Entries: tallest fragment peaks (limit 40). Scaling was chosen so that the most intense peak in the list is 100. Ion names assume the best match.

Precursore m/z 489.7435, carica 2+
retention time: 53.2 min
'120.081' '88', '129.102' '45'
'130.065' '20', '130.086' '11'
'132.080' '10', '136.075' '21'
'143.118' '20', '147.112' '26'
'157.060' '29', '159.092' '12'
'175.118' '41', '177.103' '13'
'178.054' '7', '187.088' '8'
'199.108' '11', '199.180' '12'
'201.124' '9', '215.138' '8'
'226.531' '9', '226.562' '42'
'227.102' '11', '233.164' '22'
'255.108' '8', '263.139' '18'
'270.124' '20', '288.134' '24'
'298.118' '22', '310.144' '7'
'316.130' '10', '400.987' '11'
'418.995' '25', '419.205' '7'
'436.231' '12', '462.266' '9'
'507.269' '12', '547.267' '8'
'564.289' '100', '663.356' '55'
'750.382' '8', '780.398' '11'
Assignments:
- y(1), 175.118
- y(3), 436.231
- y(4), 507.269
- y(5), 564.289
- y(6), 663.356
- b(2), 316.130
- y(3)-NH3, 419.205
- y(5)-NH3, 547.267
- b(2)-H2O, 298.118
- a(2), 288.134
- F immonium, 120.081
- W immonium, 159.092
Leading candidate: EWVGAFNR
Match confidence: 99%
Close rivals: n/a
Chemical formula: C45H63N13O12; Calculated mass: 977.4719 Da; Share of listed intensity explained: 47%; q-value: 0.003; Protein match: Sugar ABC transporter substrate-binding protein (CBS1_03595, A0ABX5QR18); Protein's organism: Fervidobacterium changbaicum

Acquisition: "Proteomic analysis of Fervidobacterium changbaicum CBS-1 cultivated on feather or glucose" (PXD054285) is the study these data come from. This one is from Fervidobacterium changbaicum. Experimental condition: strain: CBS-1; genome: CP026721. Proteins were subjected to digestion with trypsin. The mass spectrometer was Orbitrap Exploris 480.